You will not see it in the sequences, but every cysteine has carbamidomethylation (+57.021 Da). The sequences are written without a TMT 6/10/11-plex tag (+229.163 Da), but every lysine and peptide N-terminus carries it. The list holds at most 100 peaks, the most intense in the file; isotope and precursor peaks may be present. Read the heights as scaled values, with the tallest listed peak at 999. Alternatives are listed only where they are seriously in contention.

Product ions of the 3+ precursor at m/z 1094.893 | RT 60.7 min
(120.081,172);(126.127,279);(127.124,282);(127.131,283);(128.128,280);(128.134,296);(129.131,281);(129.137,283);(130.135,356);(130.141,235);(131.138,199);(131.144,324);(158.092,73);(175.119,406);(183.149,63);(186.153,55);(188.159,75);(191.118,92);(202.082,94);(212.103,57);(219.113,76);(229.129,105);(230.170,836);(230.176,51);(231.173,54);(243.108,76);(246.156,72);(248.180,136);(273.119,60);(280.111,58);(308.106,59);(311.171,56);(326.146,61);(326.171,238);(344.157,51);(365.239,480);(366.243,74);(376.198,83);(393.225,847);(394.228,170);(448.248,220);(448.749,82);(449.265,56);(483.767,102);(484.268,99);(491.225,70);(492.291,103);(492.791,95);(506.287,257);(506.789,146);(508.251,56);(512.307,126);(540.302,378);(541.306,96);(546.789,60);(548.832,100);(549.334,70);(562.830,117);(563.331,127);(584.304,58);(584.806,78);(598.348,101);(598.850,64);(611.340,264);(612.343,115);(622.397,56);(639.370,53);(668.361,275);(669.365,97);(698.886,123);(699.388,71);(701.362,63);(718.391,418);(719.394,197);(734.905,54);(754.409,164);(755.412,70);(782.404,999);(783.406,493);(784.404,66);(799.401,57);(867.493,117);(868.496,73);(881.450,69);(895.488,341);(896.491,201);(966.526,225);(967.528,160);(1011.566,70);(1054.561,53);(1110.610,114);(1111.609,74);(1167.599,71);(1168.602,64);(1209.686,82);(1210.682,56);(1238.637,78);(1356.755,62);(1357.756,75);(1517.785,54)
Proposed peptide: YFAGNLASGGAAGATSLCFVYPLDFARTR
Posterior probability: 90%
Formula: C146[13C]4H225N38[15N]O42S
Calculated monoisotopic mass: 3281.6495 Da
Matched intensity: 63%
Backbone bonds with an ion: 9 of 28
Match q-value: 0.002
Precursor neutral mass: 3281.657 Da
Order taken from the database: Y1-F2, S8-G10, A12-T28
Peak identities:
- y1, 175.119
- b2, 540.302
- b3, 611.340
- b4, 668.361
- b5, 782.404
- b6, 895.488
- b7, 966.526
- b10, 1167.599
- b11, 1238.637
- y1-NH3, 158.092
- a1, 365.239
- a2, 512.307
- a5, 754.409
- a6, 867.493
- int SGG, 202.082
- int AGN, 243.108
- int ASGG, 273.119
- int PLD, 326.171
- imm. F, 120.081
- cleaved tag, 230.170
- reporter, 126.127
- reporter, 127.124
- reporter, 127.131
- reporter, 128.128
- reporter, 128.134
- reporter, 129.131
- reporter, 129.137
- reporter, 130.135
- reporter, 130.141
- reporter, 131.138
- reporter, 131.144
- cleaved tag iso1, 231.173
- a1 iso1, 366.243
- b2 iso1, 541.306
- b3 iso1, 612.343
- b4 iso1, 669.365
- a5 iso1, 755.412
- b5 iso1, 783.406
- b5 iso2, 784.404
- a6 iso1, 868.496
- b6 iso1, 896.491
- b7 iso1, 967.528
- b10 iso1, 1168.602

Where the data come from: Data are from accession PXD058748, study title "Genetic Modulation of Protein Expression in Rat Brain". Material from Rattus norvegicus was analysed. Recorded for this sample: material: whole brain. Protease used: trypsin. These are HCD spectra acquired on Orbitrap Fusion.